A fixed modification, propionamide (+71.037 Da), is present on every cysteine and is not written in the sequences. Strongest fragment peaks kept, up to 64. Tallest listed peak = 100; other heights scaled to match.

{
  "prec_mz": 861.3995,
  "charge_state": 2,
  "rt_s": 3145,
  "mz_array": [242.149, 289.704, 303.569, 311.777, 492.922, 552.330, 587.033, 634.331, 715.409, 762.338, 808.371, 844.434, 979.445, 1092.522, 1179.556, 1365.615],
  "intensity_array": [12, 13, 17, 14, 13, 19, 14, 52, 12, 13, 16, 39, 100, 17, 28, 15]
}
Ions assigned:
* 242.149 = b3
* 634.331 = y5
* 808.371 = y6
* 979.445 = y8
* 1092.522 = y9
* 1179.556 = y10
* 1365.615 = y12
Putative peptide: AGIDGESIGNCPFSQR
Confidence: strong, 90%
Precursor mass error: +0.3 ppm | Bonds covered: 7 of 15 | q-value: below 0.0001 | Source protein: Chloride intracellular channel protein 5 (CLIC5, P35526) | Protein positions: 207-222 | Taxon: Bos taurus | Neutral mass: 1720.784 Da

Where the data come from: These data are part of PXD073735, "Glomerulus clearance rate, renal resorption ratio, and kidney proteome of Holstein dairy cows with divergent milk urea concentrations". Sample organism: Bos taurus. Protease for the digest: trypsin. Recorded on Q Exactive HF.